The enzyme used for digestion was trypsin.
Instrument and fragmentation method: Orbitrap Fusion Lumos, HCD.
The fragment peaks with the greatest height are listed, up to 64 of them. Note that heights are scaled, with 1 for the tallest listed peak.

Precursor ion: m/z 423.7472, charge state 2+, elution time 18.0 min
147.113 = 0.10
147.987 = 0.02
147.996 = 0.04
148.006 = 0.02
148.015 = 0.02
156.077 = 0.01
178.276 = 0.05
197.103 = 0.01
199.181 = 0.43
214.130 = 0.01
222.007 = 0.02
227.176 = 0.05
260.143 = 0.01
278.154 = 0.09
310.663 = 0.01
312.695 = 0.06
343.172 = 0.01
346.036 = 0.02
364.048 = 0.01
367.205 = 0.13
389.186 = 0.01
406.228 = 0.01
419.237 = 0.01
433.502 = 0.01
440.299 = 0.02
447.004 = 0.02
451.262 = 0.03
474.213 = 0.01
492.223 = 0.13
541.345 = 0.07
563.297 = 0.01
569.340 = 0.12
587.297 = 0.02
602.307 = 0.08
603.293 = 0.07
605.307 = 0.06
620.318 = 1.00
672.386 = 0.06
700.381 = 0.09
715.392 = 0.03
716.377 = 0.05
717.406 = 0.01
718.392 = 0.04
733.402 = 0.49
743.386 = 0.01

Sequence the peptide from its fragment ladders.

The 2+ precursor at m/z 423.7472 corresponds to a neutral mass of 845.480 Da.

The y-ion series, read from the C-terminus, with a start of 19.018 (water plus a proton):
y1 147.113: +128.095 = K
y2 278.154: +131.041 = M
y4 563.297: +285.143 = tentatively E + R, or V + W, order unknown
y5 620.318: +57.021 = G
y6 733.402: +113.084 = L/I
From the last y ion up to MH+: 113.09 = L/I

In the b series, reading runs from the N-terminus and begins at a proton (1.007):
b2 227.176: +226.169 = possibly L/I + L/I
b4 440.299: +213.123 = tentatively G + R, or N + V, order unknown
b5 569.340: +129.041 = E
b6 700.381: +131.041 = M
Step from the final b ion to the whole peptide (MH+ - H2O): 128.10 = K

From b 440.299, y 563.297 and the neutral mass: 156.10 = R

Match = LIGREMK, mass (calc.) = 845.479 Da. Telling L from I takes more than these masses.

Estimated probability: 99%
Peak labels: 620.318: y5; 733.402: y6; 199.181: a2; 367.205: y6 2+; 569.340: b5; 147.113: y1; 700.381: b6; 278.154: y2; 602.307: y5-H2O; 603.293: y5-NH3; 541.345: a5; 672.386: a6; 227.176: b2; 716.377: y6-NH3; 715.392: y6-H2O; 440.299: b4; 214.130: internal-GR; 389.186: y3-H2O; 563.297: y4; 474.213: internal-GREM; 310.663: y5 2+; 343.172: internal-GRE; 260.143: y2-H2O